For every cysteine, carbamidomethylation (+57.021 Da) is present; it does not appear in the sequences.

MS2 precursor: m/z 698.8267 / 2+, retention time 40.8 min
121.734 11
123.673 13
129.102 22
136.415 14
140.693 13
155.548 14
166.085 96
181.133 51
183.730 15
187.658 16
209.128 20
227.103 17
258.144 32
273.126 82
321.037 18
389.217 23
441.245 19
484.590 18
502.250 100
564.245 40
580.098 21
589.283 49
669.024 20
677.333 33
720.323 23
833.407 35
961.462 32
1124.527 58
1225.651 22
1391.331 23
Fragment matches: y4 502.250 | y5 +S 589.283 | y6 +M 720.323 | y7 +L 833.407 | y8 +Q 961.462 | y9 +Y 1124.527 | b2 +[+42.0106]-VM 273.126 | b4 +YQ 564.245 | b5 +L 677.333 | y1-H2O 129.102 | y2-H2O 258.144 | PE internal 227.103
Peptide: [+42.0106]-VMYQLMSPEEK
Chance of being right: 0.85
PTMs: acetylation on the N-terminus; Monoisotopic mass: 1395.6414 Da; Share of listed intensity explained: 55%; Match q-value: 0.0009; Protein: Cytochrome c, class I (Fjoh_2538, A5FGW1); Residues: 64-74; Organism: Flavobacterium johnsoniae; Observed mass: 1395.639 Da; Order not shown by the fragments: V1-M2, P8-K11

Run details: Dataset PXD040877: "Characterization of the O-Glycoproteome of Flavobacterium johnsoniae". Organism of origin: Flavobacterium johnsoniae UW101. Experimental condition: strain: UW101; extract: SDS-PAGE gel bands, trypsin digest. Protease for the digest: trypsin. The instrument in this experiment was Orbitrap Fusion Lumos.